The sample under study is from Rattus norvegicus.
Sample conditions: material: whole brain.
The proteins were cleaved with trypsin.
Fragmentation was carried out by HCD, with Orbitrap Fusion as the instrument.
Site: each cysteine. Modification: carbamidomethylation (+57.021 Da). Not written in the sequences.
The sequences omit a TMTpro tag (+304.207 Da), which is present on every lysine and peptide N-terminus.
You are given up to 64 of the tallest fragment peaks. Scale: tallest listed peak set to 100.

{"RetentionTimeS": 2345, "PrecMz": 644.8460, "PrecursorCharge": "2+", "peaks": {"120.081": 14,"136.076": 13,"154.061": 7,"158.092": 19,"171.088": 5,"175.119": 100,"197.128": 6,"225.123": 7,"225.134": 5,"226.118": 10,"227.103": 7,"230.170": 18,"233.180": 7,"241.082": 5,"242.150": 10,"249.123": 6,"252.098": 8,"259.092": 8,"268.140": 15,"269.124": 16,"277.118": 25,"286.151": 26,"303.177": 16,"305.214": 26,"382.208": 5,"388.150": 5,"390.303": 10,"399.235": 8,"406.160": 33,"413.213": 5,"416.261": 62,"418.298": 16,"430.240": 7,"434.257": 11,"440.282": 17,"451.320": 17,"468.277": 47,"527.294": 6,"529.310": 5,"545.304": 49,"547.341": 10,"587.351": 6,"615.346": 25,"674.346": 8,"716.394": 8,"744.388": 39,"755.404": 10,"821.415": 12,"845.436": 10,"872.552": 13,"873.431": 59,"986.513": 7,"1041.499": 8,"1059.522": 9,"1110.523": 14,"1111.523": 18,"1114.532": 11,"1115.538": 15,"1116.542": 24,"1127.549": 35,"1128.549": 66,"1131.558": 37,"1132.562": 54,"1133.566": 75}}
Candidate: YFEEIQR (99%)
Mods: only the fixed ones
Formula: C53[13C]7H90N12[15N]2O17
Calculated mass: 1287.6784 Da
Intensity explained: 53%
Backbone bonds with an ion: 6 of 6
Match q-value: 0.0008
Source protein: Nuclear receptor coactivator 5 (Ncoa5, A0A8I6AHM9)
Measured neutral mass: 1287.677 Da
Order taken from the database: none
Assigned peaks: imm(F) at 120.081; imm(Y) at 136.076; y1-17 at 158.092; y1 at 175.119; int. EE-18 at 241.082; int. IQ at 242.150; int. FE-28 at 249.123; int. EE at 259.092; int. FE at 277.118; y2-17 at 286.151; y2 at 303.177; whole tag at 305.214; int. FEE-18 at 388.150; y3-17 at 399.235; int. FEE at 406.160; y3 at 416.261; a1 at 440.282; b1 at 468.277; y4-18 at 527.294; y4 at 545.304; a2 at 587.351; b2 at 615.346; y5 at 674.346; a3 at 716.394; b3 at 744.388; y6 at 821.415; a4 at 845.436; b4 at 873.431; b5 at 986.513